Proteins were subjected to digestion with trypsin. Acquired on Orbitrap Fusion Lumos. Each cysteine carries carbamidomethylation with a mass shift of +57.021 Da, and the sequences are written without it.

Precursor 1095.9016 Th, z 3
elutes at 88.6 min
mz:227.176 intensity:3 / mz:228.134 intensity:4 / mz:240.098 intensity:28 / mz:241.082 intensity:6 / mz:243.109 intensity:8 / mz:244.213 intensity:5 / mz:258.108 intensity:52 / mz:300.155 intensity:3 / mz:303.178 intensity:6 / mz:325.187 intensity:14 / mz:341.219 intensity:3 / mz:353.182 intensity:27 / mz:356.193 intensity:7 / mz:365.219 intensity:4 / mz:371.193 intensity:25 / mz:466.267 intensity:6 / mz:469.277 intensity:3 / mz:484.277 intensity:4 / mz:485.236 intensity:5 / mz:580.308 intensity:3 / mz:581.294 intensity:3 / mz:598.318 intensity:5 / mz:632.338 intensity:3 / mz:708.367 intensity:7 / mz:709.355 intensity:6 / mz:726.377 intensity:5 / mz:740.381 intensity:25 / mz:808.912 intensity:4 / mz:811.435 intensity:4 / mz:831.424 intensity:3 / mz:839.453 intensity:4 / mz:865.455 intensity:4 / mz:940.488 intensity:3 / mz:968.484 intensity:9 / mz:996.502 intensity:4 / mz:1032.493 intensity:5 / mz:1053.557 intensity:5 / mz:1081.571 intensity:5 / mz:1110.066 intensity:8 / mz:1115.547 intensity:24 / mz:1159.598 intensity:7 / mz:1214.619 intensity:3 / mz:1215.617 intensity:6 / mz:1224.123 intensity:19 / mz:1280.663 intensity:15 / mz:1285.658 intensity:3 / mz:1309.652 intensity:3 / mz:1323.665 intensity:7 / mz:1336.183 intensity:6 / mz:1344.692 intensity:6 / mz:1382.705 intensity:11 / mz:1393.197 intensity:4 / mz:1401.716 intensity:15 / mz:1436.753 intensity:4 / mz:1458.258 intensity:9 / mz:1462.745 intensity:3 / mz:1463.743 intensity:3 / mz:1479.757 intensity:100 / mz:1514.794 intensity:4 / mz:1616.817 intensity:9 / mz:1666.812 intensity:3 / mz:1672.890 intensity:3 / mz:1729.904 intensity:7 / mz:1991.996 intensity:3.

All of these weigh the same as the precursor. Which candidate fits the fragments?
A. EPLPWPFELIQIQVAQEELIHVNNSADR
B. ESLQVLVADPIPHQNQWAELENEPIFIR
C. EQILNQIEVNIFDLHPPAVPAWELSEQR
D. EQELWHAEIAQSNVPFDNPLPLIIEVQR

C fits best. Matching b and y ions: 2 for A, 0 for B, 27 for C and 3 for D.

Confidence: 0.99
Annotation: 1479.76: y13, 258.11: b2, 240.10: b2-H2O, 353.18: b3-H2O, 740.38: y13++, 371.19: b3, 1115.55: y9, 1224.12: y21++, 1280.66: y22++, 1401.72: y24++, 1382.71: y12, 1616.82: y14, 1458.26: y25++, 1110.07: y19++, 243.11: int(NQ), 708.37: b6-H2O, 1159.60: y20++, 1729.90: y15, 356.19: int(LNQ), 1215.62: y21-NH3++, 1336.18: y23-NH3++, 466.27: b4-H2O, 1344.69: y23++, 241.08: b2-NH3, 303.18: y2, 709.36: b6-NH3, 726.38: b6, 598.32: b5, 485.24: int(NQIE), 484.28: b4, 808.91: y14++, 996.50: y17++, 228.13: int(LN), 365.22: int(PPAV), 865.46: y15++, 1393.20: y24-NH3++, 1514.79: y26++, 1463.74: y13-NH3 13C, 581.29: b5-NH3, 1462.75: y13-NH3, 341.22: int(ILN), 632.34: y5, 227.18: int(IL), 469.28: int(QILN), 1285.66: y11, 1214.62: y10, 1992.00: y17, 580.31: b5-H2O